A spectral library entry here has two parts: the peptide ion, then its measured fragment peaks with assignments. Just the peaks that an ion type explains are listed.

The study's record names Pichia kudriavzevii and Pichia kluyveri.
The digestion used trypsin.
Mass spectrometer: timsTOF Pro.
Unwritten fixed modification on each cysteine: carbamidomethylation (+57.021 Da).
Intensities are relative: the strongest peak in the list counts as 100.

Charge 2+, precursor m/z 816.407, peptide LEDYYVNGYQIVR
263.137 [6] "internal YV"
358.160 [44] "b3"
493.231 [45] "a4"
515.332 [39] "y4"
521.224 [46] "b4"
656.293 [51] "a5"
684.290 [53] "b5"
686.836 [14] "y11-NH3^2+"
735.415 [73] "y6"
783.356 [72] "b6"
807.409 [10] "parent-H2O^2+"
807.902 [37] "parent-NH3^2+"
849.456 [100] "y7"
880.381 [7] "b7-NH3"
897.406 [11] "b7"
931.501 [9] "y8-NH3"
948.525 [92] "y8"
1111.588 [37] "y9"
1389.668 [14] "y11"
Confidence: 99%

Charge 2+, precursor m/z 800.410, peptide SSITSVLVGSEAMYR
338.186 [6] "y2"
458.225 [15] "b5-H2O"
504.244 [6] "y9-H2O^2+"
557.295 [34] "b6-H2O"
575.297 [11] "b6"
606.303 [10] "y11^2+"
656.827 [12] "y12^2+"
670.386 [17] "b7-H2O"
688.396 [22] "b7"
748.375 [11] "y14-NH3^2+"
756.333 [27] "y6"
787.444 [11] "b8"
813.356 [100] "y7"
826.472 [8] "b9-H2O"
912.432 [29] "y8"
1007.506 [4] "y9-H2O"
1025.512 [66] "y9"
1042.528 [5] "b11-H2O"
1124.559 [5] "y10"
1211.609 [11] "y11"
1312.654 [5] "y12"
Confidence: 99%